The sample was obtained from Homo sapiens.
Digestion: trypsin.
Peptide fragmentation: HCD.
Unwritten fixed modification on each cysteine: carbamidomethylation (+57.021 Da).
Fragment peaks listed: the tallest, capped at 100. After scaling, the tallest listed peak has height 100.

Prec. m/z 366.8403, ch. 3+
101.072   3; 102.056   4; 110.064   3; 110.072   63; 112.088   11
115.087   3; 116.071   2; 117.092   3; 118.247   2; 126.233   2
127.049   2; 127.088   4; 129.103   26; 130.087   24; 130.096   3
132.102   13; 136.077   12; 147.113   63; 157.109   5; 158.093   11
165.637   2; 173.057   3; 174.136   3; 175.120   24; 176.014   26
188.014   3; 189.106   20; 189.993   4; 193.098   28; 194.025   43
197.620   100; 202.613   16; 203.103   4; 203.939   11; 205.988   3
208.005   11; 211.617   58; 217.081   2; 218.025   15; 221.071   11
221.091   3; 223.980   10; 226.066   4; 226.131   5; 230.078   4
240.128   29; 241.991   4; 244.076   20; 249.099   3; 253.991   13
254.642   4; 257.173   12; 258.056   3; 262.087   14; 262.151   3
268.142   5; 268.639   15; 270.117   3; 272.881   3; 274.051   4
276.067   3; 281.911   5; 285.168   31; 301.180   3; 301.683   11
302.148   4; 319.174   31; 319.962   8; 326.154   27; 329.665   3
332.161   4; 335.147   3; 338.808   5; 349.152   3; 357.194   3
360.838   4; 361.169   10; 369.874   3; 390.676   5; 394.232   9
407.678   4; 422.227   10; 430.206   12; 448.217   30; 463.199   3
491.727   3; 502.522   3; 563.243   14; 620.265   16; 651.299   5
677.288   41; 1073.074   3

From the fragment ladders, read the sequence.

From precursor m/z 366.8403 and charge 3+, the neutral mass comes to 1097.499 Da.

y ladder from the C-terminus, baseline water + proton = 19.018:
y1 175.120: +156.102 = R
y2 262.151: +87.031 = S
y3 319.174: +57.023 = G
y4 448.217: +129.043 = E
y5 563.243: +115.026 = D
y6 620.265: +57.022 = G
y7 677.288: +57.023 = G
Final y -> MH+: 421.22 = a stretch of undetermined residues

Reading from the N-terminal end, the b series starts at a proton (1.007):
b2 285.168: +284.161 = a gap consistent with Q + R
b3 422.227: +137.059 = H
b ion 651.299: +229.072 = a gap consistent with D + N

So far the sequence reads <gap 284.161>HGGDEGSR, with masses in place of the unread parts.

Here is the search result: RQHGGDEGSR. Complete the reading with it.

284.161: RQ, 284.160 by calculation
Calculated mass 1097.496 Da; observed 1097.499 Da.

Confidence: very high
Fragment assignments:
Imm-Q 101.072
Imm-E 102.056
Imm-H 110.072
Imm-R-NH3 112.088
y1-H2O 157.109
y1-NH3 158.093
internal GD 173.057
y1 175.120
b3-H2O++ 202.613
b3-NH3++ 203.103
b3++ 211.617
internal GGD 230.078
b4++ 240.128
a2 257.173
y2 262.151
b2-NH3 268.142
b5++ 268.639
b2 285.168
y3-NH3 302.148
y3 319.174
b6++ 326.154
precursor-H2O+++ 360.838
precursor-NH3+++ 361.169
b7++ 390.676
a3 394.232
y8++ 407.678
b3 422.227
y4-H2O 430.206
y4 448.217
y5 563.243
y6 620.265
b6 651.299
y7 677.288